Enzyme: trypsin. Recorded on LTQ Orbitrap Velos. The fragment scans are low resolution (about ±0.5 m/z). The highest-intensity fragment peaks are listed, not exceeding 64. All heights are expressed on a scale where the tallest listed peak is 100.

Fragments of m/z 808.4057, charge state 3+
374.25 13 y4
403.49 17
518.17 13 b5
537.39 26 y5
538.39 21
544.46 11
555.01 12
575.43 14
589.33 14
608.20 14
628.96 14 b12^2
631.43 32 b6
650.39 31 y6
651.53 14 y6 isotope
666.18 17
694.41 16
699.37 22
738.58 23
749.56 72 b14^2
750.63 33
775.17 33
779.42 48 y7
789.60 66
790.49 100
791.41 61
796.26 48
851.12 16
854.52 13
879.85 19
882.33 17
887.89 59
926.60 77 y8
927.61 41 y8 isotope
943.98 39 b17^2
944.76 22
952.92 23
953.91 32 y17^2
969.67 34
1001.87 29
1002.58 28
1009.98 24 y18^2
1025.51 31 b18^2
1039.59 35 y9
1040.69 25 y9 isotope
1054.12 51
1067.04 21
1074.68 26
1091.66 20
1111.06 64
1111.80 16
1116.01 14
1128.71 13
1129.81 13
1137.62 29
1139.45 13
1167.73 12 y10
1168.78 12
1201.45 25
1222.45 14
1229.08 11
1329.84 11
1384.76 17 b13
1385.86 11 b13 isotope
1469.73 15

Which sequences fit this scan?
M(ox)GISLLSSYC(cam)GAQIFEIYGLGK - very high, 99%

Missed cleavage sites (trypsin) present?
No.

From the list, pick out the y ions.
y4, y5, y6, y7, y8, y9, y10, y17 and y18.

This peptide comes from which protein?
Uncharacterized protein (POPTR_006G038400v4, A0ACC0SS37, Populus trichocarpa), residues 833 to 854; it is shared, with other genes numbering 4.

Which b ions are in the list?
b5, b6, b12, b13, b14, b17 and b18.